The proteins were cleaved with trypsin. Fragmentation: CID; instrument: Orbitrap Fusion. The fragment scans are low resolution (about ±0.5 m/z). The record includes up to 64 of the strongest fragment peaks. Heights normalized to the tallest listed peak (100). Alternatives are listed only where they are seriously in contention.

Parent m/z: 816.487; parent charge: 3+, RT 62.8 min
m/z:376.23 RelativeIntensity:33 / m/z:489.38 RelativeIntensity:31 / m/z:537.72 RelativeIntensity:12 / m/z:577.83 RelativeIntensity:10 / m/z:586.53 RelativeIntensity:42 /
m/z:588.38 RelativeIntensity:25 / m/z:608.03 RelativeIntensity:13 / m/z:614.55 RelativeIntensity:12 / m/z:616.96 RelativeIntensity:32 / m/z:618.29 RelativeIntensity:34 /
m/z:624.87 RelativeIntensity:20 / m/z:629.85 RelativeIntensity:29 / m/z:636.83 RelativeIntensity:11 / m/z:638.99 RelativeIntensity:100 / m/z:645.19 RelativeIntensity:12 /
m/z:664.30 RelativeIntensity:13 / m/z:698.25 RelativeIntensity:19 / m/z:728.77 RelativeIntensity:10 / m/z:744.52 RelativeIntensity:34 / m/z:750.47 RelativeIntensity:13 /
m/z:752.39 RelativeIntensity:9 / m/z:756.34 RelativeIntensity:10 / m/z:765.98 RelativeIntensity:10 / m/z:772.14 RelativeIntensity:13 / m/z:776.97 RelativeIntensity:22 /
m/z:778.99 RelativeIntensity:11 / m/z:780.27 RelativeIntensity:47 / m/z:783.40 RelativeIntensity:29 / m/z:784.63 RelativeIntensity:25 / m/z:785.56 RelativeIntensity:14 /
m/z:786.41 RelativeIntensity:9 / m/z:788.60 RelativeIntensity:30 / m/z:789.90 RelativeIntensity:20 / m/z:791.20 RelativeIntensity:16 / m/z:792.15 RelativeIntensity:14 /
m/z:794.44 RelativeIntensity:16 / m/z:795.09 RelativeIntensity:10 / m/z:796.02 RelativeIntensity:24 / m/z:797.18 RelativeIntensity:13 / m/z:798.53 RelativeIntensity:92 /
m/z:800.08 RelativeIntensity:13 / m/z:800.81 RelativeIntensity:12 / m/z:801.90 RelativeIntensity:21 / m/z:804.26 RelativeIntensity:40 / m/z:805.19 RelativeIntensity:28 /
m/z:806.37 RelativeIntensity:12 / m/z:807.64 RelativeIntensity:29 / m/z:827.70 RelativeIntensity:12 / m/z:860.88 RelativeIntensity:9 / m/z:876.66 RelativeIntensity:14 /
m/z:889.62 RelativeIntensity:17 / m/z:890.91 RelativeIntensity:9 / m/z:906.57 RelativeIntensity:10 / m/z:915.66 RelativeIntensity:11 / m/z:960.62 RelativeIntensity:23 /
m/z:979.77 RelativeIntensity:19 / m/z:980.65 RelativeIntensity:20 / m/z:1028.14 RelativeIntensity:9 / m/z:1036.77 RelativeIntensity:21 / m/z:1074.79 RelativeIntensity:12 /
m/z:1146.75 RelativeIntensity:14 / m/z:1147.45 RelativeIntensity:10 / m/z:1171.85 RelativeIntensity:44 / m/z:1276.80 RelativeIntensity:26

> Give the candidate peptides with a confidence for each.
{"[TMT6plex]-YK[TMT6plex]PLNTTPNATK[Acetyl]EIK[TMT6plex]": "very strong"}

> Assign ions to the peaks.
376.23,y1
489.38,y2
537.72,y7²⁺ or b5²⁺
586.53,y8²⁺
588.38,b6²⁺
618.29,y3
636.83,y9²⁺
638.99,b7²⁺
744.52,y11²⁺ or b9²⁺
750.47,b2
780.27,b10²⁺
788.60,y4
889.62,y5
906.57,b12-H2O²⁺
915.66,b12²⁺
960.62,y6 or b4
1036.77,b14²⁺
1074.79,b5 or y7
1171.85,y8
1276.80,b7

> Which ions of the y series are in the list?
y1, y2, y3, y4, y5, y8 and y9.

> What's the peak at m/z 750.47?
m/z 750.47 is labelled b2, which refers to the first 2 residues (YK), charge 1+.